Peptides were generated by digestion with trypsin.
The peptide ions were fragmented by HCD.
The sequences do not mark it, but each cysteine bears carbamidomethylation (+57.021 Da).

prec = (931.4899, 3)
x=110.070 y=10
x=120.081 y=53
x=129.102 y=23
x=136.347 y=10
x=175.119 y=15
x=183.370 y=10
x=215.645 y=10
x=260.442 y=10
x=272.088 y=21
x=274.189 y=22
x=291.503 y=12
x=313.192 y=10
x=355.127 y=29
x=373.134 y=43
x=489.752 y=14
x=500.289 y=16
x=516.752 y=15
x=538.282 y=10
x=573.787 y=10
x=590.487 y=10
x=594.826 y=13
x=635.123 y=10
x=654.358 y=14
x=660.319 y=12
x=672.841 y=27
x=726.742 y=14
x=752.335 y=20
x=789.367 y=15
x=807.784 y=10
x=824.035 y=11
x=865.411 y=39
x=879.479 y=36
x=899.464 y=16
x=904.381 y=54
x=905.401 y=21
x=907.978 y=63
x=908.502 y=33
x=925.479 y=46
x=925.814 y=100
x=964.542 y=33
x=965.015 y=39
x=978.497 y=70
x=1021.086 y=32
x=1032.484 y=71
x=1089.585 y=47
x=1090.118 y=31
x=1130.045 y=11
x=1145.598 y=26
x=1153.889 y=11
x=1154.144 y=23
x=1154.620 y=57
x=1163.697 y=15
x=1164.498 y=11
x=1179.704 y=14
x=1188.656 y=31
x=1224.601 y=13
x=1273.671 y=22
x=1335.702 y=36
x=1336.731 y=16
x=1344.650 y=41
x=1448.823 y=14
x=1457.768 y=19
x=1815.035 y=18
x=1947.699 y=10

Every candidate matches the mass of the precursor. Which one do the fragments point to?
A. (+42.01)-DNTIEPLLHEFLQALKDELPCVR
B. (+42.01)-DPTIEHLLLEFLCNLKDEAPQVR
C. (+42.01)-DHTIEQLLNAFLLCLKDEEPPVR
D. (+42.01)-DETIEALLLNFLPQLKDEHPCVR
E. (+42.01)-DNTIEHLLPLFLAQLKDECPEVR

The answer is E, (+42.01)-DNTIEHLLPLFLAQLKDECPEVR.

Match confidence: 90%
Ion assignments:
110.07 → immonium H
120.08 → immonium F
175.12 → y1
272.09 → b2
274.19 → y2
313.19 → int(LAQ)
355.13 → b3-H2O
373.13 → b3
489.75 → b8(2+)
500.29 → y4
516.75 → y8(2+)
538.28 → b9(2+)
594.83 → b10(2+)
660.32 → y5
672.84 → y11(2+)
752.34 → b6
789.37 → y6
865.41 → b7
899.46 → y15-NH3(2+)
904.38 → y7
907.98 → y15(2+)
925.48 → precursor-H2O(3+)
925.81 → precursor-NH3(3+)
964.54 → y16(2+)
978.50 → b8
1021.09 → y17(2+)
1032.48 → y8
1089.59 → y18(2+)
1145.60 → y19-NH3(2+)
1188.66 → b10
1335.70 → b11
1344.65 → y11
1457.77 → y12